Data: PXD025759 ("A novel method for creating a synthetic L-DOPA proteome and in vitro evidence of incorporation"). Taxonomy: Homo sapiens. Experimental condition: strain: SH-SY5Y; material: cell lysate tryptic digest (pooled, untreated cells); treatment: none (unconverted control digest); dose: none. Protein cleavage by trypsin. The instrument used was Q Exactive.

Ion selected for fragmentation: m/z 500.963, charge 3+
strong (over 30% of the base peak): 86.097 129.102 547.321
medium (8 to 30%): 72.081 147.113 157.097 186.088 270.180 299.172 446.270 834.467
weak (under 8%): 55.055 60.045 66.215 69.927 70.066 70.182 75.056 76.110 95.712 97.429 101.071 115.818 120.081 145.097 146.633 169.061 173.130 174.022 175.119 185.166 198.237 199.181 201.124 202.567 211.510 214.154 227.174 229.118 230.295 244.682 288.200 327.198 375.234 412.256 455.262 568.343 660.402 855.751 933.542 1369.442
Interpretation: [Carbamyl]-LIGQIVSSITASLR
Estimated probability: 0.90
Modifications: carbamylation on the N-terminus
Monoisotopic mass: 1499.8671 Da
Share of listed intensity explained: 86%
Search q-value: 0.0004
Precursor neutral mass: 1499.867 Da
Order not fixed by the main ion series: none
Assigned peaks: 60.045 = imm S, 72.081 = imm V, 86.097 = imm L/I, 101.071 = imm Q, 129.102 = a(1), 157.097 = b(1), 173.130 = internal SI-28, 175.119 = y(1), 186.088 = internal GQ, 201.124 = internal SI, 270.180 = b(2), 288.200 = y(2), 299.172 = internal IGQ, 327.198 = b(3), 375.234 = y(3), 412.256 = internal IGQI, 446.270 = y(4), 455.262 = b(4), 547.321 = y(5), 568.343 = b(5), 660.402 = y(6), 834.467 = y(8), 933.542 = y(9)